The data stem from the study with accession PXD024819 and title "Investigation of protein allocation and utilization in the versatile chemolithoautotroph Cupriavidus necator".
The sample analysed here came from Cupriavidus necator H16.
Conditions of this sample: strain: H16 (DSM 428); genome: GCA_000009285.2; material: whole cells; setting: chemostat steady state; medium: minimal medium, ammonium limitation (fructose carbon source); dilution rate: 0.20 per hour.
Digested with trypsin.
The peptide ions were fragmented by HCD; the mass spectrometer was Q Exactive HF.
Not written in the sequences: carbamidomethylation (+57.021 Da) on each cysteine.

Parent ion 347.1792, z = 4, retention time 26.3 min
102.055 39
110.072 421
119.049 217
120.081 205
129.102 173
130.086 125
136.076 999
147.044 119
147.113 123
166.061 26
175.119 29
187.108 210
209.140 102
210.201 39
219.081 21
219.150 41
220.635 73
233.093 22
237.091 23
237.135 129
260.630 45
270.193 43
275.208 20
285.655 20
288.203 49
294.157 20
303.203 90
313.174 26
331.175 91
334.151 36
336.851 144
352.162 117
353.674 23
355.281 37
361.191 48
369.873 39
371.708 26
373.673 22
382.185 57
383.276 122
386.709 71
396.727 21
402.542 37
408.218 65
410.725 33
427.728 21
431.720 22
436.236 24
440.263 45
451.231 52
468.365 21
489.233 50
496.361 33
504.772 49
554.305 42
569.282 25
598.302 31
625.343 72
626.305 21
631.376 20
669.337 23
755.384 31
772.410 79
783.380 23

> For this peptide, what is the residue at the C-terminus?
That is lysine (K).

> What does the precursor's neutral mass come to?
1384.688 Da [(m/z − 1.00728) × 4].

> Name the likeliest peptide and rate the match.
{"YDVHVFANHGVK": "very high, 99%"}

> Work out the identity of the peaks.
{"110.072": "imm. H", "120.081": "imm. F", "129.102": "y1-H2O+", "130.086": "y1-NH3+", "136.076": "imm. Y", "147.113": "y1+", "209.140": "int. VH-CO", "220.635": "y4++", "237.135": "int. VH", "294.157": "int. HGV", "303.203": "y3+", "313.174": "y6++", "336.851": "y9+++", "352.162": "int. DVH", "369.873": "y10+++", "386.709": "y7++", "408.218": "y11+++", "427.728": "y8-NH3++", "440.263": "y4+", "451.231": "int. DVHV", "504.772": "y9++", "554.305": "y5+", "625.343": "y6+", "755.384": "y7-NH3+", "772.410": "y7+"}

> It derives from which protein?
DNA polymerase I (polA, Q0K851), residues 434 to 445.

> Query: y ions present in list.
y1, y3, y4, y5, y6, y7, y9, y10 and y11.

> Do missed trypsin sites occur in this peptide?
It has none.

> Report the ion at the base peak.
It is imm. Y at m/z 136.076: the immonium ion of tyrosine.